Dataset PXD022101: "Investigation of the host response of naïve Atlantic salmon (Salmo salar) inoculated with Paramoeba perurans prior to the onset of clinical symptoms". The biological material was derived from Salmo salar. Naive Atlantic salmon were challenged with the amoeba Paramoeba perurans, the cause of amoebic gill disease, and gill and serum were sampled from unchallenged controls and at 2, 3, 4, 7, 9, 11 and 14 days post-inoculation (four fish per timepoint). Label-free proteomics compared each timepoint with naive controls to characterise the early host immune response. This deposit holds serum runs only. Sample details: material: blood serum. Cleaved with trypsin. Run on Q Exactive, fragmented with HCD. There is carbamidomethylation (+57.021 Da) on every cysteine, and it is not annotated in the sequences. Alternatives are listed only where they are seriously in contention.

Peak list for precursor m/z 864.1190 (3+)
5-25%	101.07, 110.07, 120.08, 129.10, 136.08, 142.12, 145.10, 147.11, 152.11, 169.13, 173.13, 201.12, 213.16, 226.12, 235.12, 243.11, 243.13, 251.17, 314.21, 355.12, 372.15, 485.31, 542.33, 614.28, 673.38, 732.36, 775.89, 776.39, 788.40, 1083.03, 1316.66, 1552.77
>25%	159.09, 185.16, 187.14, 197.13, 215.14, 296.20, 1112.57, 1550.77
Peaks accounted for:
mz,ion
147.11,y1
485.31,y4
542.33,y5
673.38,y6
788.40,y7
1112.57,y10
1316.66,y12
1550.77,y14
775.89,y14++
215.14,b2
314.21,b3
129.10,y1-H2O
197.13,b2-H2O
296.20,b3-H2O
187.14,a2
173.13,int TV-CO
185.16,int VL-CO
201.12,int TV
213.16,int VL
226.12,int PQ
235.12,int PH
243.11,int NQ
243.13,int LE
101.07,Q immonium
110.07,H immonium
120.08,F immonium
776.39,y14++ 13C
Suggested sequence: LTVLEENQIPHGFPNIDMGPQLK (0.90)
Molecular formula: C116H184N30O35S
Theoretical neutral mass: 2589.3261 Da
Error: +3.5 ppm
Backbone bonds with an ion: 10 of 22
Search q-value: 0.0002
Source protein: Receptor-type tyrosine-protein phosphatase F (LOC106569653, A0ABM3CV27)
Residues: 126-148
Organism: Salmo salar
Measured neutral mass: 2589.335 Da
Residues whose order the peaks leave open: L1-T2, L4-I9, P10-H11, G12-F13, P14-I16, P20-L22